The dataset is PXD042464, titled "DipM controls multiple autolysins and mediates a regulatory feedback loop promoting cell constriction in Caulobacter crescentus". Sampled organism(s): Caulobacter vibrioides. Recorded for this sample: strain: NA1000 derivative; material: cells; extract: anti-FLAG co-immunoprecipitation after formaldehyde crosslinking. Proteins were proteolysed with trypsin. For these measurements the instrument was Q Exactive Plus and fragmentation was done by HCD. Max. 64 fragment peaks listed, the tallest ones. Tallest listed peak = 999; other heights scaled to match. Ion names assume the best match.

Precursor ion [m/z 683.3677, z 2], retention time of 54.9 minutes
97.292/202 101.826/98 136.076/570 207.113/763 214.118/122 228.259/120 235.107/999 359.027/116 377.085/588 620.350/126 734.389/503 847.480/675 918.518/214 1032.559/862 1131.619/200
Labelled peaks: {"y5": 620.350, "y6 +N": 734.389, "y7 +L": 847.480, "y8 +A": 918.518, "y9 +N": 1032.559, "y10 +V": 1131.619, "b2 +AY": 235.107, "a2": 207.113, "internal VN": 214.118, "imm Y": 136.076}
Putative peptide: AYVNALNNLFAR (0.99)
Chemical formula: C62H96N18O17; Monoisotopic mass: 1364.7201 Da; Matched intensity: 82%; Bonds covered: 6 of 11; From protein: 2-isopropylmalate synthase (leuA, B8H607); Position in protein: 499-510; Species: Caulobacter vibrioides